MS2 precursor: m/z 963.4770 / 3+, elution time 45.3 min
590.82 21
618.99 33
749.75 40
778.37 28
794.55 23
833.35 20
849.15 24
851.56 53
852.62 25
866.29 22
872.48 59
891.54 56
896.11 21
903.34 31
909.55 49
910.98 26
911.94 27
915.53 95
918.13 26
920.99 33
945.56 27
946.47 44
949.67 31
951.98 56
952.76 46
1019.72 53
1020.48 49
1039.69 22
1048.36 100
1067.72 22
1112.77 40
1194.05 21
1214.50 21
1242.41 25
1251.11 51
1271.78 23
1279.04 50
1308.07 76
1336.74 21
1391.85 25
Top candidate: (cam)-FKLNYKPQEEYPDLSKHNNHMAK
Estimated confidence: less likely
Could also be: FK(cam)LNYKPQEEYPDLSKHNNHMAK (less likely); FKLNYKPQE(cam)EYPDLSKHNNHMAK (less likely); FKLNYKPQEE(cam)YPDLSKHNNHMAK (less likely)
Same sequence; the site is what is uncertain.
Marked peaks for the first candidate:
749.75 → b11^2
778.37 → y13^2
851.56 → b6 or y7
911.94 → b14^2
1019.72 → y17^2 or b16^2
1279.04 → y21^2
1391.85 → y12

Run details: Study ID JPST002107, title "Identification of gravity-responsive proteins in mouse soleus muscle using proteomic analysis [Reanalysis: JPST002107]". Sample from Mus musculus. Enzyme: trypsin. The spectra were recorded on LTQ Orbitrap Elite. Expect fragment mass errors of up to 0.5 m/z.